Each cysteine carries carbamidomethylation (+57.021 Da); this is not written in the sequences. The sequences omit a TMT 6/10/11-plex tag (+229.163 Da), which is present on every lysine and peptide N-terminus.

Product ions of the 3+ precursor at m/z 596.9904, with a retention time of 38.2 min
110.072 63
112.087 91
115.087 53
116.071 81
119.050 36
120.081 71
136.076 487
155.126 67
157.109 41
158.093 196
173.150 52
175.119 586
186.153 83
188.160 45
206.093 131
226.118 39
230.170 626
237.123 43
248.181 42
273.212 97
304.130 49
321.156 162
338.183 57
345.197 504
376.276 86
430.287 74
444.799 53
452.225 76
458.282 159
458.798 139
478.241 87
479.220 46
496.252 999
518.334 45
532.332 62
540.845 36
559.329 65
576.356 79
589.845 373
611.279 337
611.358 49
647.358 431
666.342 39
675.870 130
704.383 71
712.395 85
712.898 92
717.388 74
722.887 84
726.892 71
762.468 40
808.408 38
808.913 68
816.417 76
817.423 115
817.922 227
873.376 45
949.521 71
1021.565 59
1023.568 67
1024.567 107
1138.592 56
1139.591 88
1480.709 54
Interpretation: DITKFDDGTYR
Assignment confidence: almost certain, 99%
Modified residues: only the fixed ones
Elemental formula: C74[13C]8H127N17[15N]2O25
Error: +1.9 ppm
Explained intensity: 68%
Bonds covered: 10 of 10
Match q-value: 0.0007
Protein: Titin (Ttn, A2ASS6)
Fragment matches: 175.119 (y1) | 338.183 (y2) | 496.252 (y4) | 611.279 (y5) | 873.376 (y7) | 666.342 (y9^2) | 722.887 (y10^2) | 345.197 (b1) | 458.282 (b2) | 559.329 (b3) | 458.798 (b4^2) | 532.332 (b5^2) | 589.845 (b6^2) | 647.358 (b7^2) | 675.870 (b8^2) | 157.109 (y1-18) | 158.093 (y1-17) | 321.156 (y2-17) | 478.241 (y4-18) | 717.388 (b9-18^2) | 430.287 (a2) | 112.087 (immonium R-17) | 120.081 (immonium F) | 136.076 (immonium Y) | 230.170 (intact tag)

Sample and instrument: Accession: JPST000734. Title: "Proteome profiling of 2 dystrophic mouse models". Sample species: Mus musculus. Sample details: strain: C57BL/6 background; material: tibialis anterior muscle; health: mixed: healthy and Duchenne muscular dystrophy models; time: 16 weeks of age; multiplexed genotypes: wild type, mdx, mdx52 (3 mice each); fraction: IEF fraction 30. Cleaved with trypsin. The instrument was Q Exactive, and the fragmentation method was HCD.